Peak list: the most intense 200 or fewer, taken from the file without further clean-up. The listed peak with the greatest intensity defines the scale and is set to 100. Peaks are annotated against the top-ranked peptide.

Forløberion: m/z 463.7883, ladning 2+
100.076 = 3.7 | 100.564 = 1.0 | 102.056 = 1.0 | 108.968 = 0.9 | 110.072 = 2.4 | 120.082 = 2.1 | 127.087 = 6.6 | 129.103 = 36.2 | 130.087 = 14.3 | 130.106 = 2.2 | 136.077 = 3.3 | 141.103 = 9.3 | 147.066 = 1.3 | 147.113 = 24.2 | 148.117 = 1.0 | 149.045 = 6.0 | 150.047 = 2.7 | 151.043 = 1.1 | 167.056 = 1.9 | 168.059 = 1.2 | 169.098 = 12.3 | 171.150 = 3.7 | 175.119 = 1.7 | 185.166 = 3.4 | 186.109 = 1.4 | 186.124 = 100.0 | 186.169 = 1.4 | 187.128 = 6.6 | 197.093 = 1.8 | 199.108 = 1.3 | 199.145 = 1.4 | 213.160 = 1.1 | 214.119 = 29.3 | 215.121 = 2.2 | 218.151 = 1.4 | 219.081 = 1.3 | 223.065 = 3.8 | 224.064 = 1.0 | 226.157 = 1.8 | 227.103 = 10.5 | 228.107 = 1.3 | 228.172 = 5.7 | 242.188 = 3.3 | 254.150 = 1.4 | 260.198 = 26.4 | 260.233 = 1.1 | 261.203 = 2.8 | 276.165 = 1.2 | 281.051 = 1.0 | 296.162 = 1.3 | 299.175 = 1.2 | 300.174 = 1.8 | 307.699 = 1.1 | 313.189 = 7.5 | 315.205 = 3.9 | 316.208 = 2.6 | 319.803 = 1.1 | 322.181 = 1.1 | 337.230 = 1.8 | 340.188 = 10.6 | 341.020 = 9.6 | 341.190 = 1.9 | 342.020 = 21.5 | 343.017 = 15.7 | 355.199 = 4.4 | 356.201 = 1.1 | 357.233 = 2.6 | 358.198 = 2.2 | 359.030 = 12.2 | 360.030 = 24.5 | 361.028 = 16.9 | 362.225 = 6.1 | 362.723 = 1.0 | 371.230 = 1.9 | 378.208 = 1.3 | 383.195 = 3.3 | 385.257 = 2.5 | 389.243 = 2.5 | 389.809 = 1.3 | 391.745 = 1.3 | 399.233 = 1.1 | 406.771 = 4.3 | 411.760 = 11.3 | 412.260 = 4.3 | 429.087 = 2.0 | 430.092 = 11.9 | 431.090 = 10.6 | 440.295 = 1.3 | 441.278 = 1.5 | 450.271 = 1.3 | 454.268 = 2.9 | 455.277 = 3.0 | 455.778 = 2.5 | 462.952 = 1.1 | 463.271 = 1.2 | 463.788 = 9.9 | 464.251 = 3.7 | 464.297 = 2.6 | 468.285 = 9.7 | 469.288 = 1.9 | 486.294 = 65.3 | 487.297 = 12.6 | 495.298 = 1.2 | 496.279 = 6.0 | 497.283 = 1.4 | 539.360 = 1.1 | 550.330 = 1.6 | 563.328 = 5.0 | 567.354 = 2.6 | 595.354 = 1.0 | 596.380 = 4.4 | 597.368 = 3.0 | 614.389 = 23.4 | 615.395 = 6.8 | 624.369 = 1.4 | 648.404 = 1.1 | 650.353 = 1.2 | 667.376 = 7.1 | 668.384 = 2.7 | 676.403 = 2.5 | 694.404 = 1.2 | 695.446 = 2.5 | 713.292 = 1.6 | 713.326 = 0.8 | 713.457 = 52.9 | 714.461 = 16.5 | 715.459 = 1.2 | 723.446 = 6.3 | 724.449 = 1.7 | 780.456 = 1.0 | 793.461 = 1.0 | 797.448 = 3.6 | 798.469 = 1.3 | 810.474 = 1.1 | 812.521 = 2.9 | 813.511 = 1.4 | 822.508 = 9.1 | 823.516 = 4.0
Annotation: immonium E 102.056; y1-H2O+ 129.103; y1-NH3+ 130.087; y1-H2O+ 13C 130.106; y1+ 147.113; y1+ 13C 148.117; int(VV-CO) 171.150; a2+ 186.124; a2+ 13C 187.128; b2-NH3+ 197.093; int(PE-CO) 199.108; int(VV) 199.145; b2+ 214.119; b2+ 13C 215.121; int(KP) 226.157; int(PE) 227.103; int(PE) 13C 228.107; int(VK) 228.172; y2-H2O+ 242.188; y2+ 260.198; y2+ 13C 261.203; b3-NH3+ 296.162; y5++ 307.699; b3+ 313.189; int(PEI) 340.188; int(PEI) 13C 341.190; int(KPE) 355.199; int(KPE) 13C 356.201; y6++ 357.233; y3-H2O+ 371.230; y3+ 389.243; y7++ 406.771; b4+ 441.278; int(VKPE) 454.268; precursor-NH3++ 455.277; precursor-NH3++ 13C 455.778; precursor++ 463.788; y4-H2O+ 468.285; y4-H2O+ 13C 469.288; y4+ 486.294; y4+ 13C 487.297; y5-H2O+ 596.380; y5-NH3+ 597.368; y5+ 614.389; y5+ 13C 615.395; b6-NH3+ 650.353; b6+ 667.376; b6+ 13C 668.384; y6-H2O+ 695.446; y6+ 713.457; y6+ 13C 714.461; y6+ 13C2 715.459; b7+ 780.456; y7+ 812.521
Best hit: NVVKPEIK 99%
Elemental formula: C42H75N11O12
Calculated monoisotopic mass: 925.5597 Da
Mass error: +2.6 ppm
Backbone bonds with an ion: 7 of 7
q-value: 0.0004
Protein match: ATP synthase subunit 5, mitochondrial (ATP5, P09457)
Taxon: Saccharomyces cerevisiae
Neutral mass: 925.562 Da
Termini: one end was not made by the enzyme
Order not shown by the fragments: none

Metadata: Sampled organism(s): Saccharomyces cerevisiae. Experimental condition: material: mitochondria; genotype: wild type; method: Orbitrap Exploris 480, DDA positive mode. Protease used: trypsin. Fragmentation | HCD.